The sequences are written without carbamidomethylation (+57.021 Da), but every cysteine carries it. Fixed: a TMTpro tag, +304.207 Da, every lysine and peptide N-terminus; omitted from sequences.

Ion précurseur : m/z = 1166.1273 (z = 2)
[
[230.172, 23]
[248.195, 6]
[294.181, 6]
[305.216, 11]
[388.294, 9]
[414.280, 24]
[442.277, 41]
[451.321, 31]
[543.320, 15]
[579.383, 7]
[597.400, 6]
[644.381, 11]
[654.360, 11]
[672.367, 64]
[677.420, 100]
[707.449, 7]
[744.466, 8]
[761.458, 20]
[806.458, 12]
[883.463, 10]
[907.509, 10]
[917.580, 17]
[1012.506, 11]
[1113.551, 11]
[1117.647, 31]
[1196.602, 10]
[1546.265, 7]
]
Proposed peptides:
1. HTEPNETTPLTEPEK 99%
Elemental formula: C89[13C]14H165N21[15N]4O35
Calculated monoisotopic mass: 2330.2251 Da
Mass error: +6.4 ppm
Intensity explained: 75%
Backbone bonds with an ion: 11 of 14
Precursor neutral mass: 2330.240 Da
Peak assignments:
[
[230.172, 23] (n/a)
[248.195, 6] (n/a)
[294.181, 6] (n/a)
[305.216, 11] (intact tag)
[388.294, 9] (n/a)
[414.280, 24] (a1)
[442.277, 41] (b1)
[451.321, 31] (y1)
[543.320, 15] (b2)
[579.383, 7] (n/a)
[597.400, 6] (n/a)
[644.381, 11] (n/a)
[654.360, 11] (b3-18)
[672.367, 64] (b3)
[677.420, 100] (y3)
[707.449, 7] (n/a)
[744.466, 8] (n/a)
[761.458, 20] (n/a)
[806.458, 12] (y4)
[883.463, 10] (b5)
[907.509, 10] (y5)
[917.580, 17] (n/a)
[1012.506, 11] (b6)
[1113.551, 11] (b7)
[1117.647, 31] (y7)
[1196.602, 10] (b8-18)
[1546.265, 7] (n/a)
]

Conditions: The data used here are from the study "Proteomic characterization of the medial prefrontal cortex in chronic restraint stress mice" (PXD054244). This one is from Mus musculus. The sample: material: medial prefrontal cortex. enzyme=trypsin. Run on Orbitrap Fusion Lumos.